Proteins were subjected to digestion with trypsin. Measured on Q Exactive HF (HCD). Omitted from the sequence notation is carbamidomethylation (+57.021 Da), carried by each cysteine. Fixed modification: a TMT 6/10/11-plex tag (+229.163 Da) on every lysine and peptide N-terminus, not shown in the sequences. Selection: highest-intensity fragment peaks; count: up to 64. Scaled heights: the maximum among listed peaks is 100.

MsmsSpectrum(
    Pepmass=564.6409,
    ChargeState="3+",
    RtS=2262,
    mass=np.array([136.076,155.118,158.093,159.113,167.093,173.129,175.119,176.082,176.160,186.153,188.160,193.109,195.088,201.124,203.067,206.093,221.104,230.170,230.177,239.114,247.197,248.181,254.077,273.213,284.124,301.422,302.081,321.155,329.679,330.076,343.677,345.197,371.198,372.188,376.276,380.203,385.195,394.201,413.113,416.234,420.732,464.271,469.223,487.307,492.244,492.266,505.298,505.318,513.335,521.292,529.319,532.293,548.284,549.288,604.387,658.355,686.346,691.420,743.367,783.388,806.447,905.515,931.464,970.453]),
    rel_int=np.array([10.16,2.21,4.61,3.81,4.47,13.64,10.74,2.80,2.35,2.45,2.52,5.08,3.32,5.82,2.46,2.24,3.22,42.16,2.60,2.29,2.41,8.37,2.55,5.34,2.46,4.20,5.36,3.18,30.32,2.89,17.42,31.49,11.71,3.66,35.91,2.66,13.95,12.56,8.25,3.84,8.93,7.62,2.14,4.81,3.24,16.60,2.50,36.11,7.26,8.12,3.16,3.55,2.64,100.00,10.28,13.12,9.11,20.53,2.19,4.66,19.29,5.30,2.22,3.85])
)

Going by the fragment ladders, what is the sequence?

The precursor's neutral mass is 1690.901 Da, given m/z 564.6409 and charge 3+.

y ladder, read from the C-terminal end, beginning with water plus a proton (19.018):
y1 376.276: +357.258 = K(+229.16)
y2 505.318: +129.042 = E
y3 604.387: +99.069 = V
y4 691.420: +87.033 = S
y5 806.447: +115.027 = D
y6 905.515: +99.068 = V
The last y ion falls 786.39 short of MH+, which corresponds to a stretch of undetermined residues

b series, N-terminal residue first, counted from a proton (1.007):
b1 345.197: +344.190 = D with the terminal +229.16
b2 492.266: +147.069 = F
b3 549.288: +57.022 = G
b4 686.346: +137.058 = H

Given the precursor mass, the b ion at 686.346 and the y ion at 905.515 break bonds that are 101.05 apart: T

The matched sequence, DFGHTVDSVEK, has a theoretical mass of 1690.893 Da.

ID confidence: 99%
Fragment annotation:
internal GH-CO	167.093
internal TV-CO	173.129
internal GH	195.088
internal TV	201.124
internal DS	203.067
internal HT-H2O	221.104
intact tag	230.170
internal HT	239.114
b4++	343.677
b1	345.197
y1	376.276
b5-H2O++	385.195
b5++	394.201
a2	464.271
y2-H2O	487.307
b7-H2O++	492.244
b2	492.266
y2	505.318
a3	521.292
b3	549.288
y3	604.387
a4	658.355
b4	686.346
y4	691.420
y5	806.447
y6	905.515